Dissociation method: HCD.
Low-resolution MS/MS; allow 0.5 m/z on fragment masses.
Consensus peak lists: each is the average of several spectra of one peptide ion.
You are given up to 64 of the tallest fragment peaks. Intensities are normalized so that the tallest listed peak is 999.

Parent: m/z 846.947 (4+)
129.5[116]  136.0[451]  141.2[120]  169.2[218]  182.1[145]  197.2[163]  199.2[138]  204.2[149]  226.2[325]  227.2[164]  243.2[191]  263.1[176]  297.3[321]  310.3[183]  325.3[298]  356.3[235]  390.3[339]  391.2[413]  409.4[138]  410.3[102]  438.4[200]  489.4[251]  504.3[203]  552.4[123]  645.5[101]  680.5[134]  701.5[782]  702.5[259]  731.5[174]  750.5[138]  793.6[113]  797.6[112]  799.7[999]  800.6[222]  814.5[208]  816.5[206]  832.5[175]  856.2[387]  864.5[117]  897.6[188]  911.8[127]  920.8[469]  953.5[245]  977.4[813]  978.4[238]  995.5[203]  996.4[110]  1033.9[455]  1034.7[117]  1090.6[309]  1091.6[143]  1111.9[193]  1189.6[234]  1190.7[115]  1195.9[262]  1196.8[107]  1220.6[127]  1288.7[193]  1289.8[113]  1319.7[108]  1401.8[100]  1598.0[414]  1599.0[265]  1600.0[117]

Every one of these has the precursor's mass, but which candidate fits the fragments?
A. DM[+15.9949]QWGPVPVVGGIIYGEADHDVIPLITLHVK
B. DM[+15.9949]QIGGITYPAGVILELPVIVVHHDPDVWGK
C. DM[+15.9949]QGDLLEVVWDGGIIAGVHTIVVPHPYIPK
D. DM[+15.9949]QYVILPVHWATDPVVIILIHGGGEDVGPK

The peptide is DM[+15.9949]QIGGITYPAGVILELPVIVVHHDPDVWGK (B). Series b and y, matched ions: 7 for A, 28 for B, 6 for C and 8 for D.

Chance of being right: 99%
Identified fragments:
- 799.7: y14^2
- 977.4: y17^2
- 701.5: y6
- 920.8: y16^2
- 1033.9: y18^2
- 136.0: imm Y
- 1598.0: y14
- 391.2: b3
- 856.2: y15^2
- 390.3: y3
- 1090.6: y9
- 1599.0: y14 M+1
- 1195.9: y22^2
- 702.5: y6 M+1
- 489.4: y4
- 953.5: y8
- 1189.6: y10
- 814.5: b8-H2O
- 816.5: y7
- 504.3: b4
- 995.5: b9
- 1111.9: y20^2
- 1288.7: y11
- 263.1: b2
- 832.5: b8
- 731.5: b7
- 204.2: y2
- 1091.6: y9 M+1
- 911.8: y16-H2O^2
- 1220.6: b12
- 1190.7: y10 M+1
- 1289.8: y11 M+1
- 797.6: y22^3
- 996.4: b9 M+1
- 1319.7: b13
- 1401.8: y12